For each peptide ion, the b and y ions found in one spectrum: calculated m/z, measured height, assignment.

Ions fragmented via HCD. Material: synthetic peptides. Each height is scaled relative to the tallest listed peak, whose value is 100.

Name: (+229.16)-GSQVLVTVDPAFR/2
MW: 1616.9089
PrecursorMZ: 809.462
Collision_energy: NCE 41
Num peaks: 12
175.119 19 y1
287.192 4 b1
322.187 3 y2
374.224 7 b2
393.224 1 y3
490.277 100 y4
502.282 28 b3
601.351 26 b4
714.435 20 b5
813.503 7 b6
914.551 3 b7
1128.646 3 b9

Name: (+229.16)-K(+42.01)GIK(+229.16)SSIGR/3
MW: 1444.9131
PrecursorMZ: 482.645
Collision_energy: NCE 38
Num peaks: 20
175.119 81 y1
200.642 2 b1²⁺
229.152 1 b2²⁺
232.140 11 y2
285.694 2 b3²⁺
345.224 7 y3
400.276 37 b1
432.257 8 y4
438.777 13 y6²⁺
457.297 20 b2
464.323 44 b4²⁺
495.319 6 y7²⁺
507.839 25 b5²⁺
519.289 16 y5
523.830 72 y8²⁺
551.355 100 b6²⁺
570.381 13 b3
607.897 30 b7²⁺
636.408 61 b8²⁺
1046.652 5 y8

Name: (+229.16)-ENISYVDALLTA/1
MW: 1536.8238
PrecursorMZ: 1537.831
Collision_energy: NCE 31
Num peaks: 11
359.213 8 b1
473.256 17 b2
586.340 25 b3
673.372 28 b4
836.435 44 b5
935.504 39 b6
1050.531 100 b7
1121.568 80 b8
1234.652 73 b9
1347.736 34 b10
1448.783 8 b11

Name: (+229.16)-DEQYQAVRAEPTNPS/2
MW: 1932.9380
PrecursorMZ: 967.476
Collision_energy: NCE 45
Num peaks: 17
203.103 76 y2
317.146 7 y3
345.197 100 b1
474.240 64 b2
515.246 7 y5
602.298 99 b3
610.317 12 b8²⁺
645.836 3 b9²⁺
710.357 5 b10²⁺
765.362 49 b4
866.429 5 b13²⁺
871.427 5 y8
893.420 51 b5
964.457 40 b6
1041.532 3 y10
1063.526 12 b7
1169.591 5 y11

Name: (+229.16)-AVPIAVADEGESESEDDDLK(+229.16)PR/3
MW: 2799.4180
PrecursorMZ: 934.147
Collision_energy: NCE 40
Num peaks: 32
175.119 9 y1
272.172 20 y2
301.207 100 b1
315.218 2 y3²⁺
371.760 22 y4²⁺
400.276 88 b2
429.274 9 y5²⁺
486.787 8 y6²⁺
497.328 7 b3
544.301 2 y7²⁺
610.413 34 b4
629.430 5 y3
652.338 5 y9²⁺
681.450 56 b5
742.514 37 y4
760.375 2 y11²⁺
780.518 12 b6
851.555 4 b7
853.408 2 y13²⁺
857.541 19 y5
917.929 2 y14²⁺
966.582 5 b8
972.568 15 y6
1087.594 7 y7
1095.625 1 b9
1216.637 3 y8
1303.669 9 y9
1432.712 3 y10
1519.744 7 y11
1705.808 4 y13
1834.850 2 y14
1949.877 1 y15

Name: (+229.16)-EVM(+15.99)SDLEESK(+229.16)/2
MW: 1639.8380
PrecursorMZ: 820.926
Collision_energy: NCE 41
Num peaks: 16
359.213 100 b1
376.276 32 y1
458.281 44 b2
463.308 49 y2
592.350 30 y3
605.317 4 b3
721.393 18 y4
807.376 8 b5
834.477 45 y5
920.460 1 b6
949.504 17 y6
1036.536 21 y7
1049.502 1 b7
1178.545 1 b8
1183.571 3 y8
1265.577 1 b9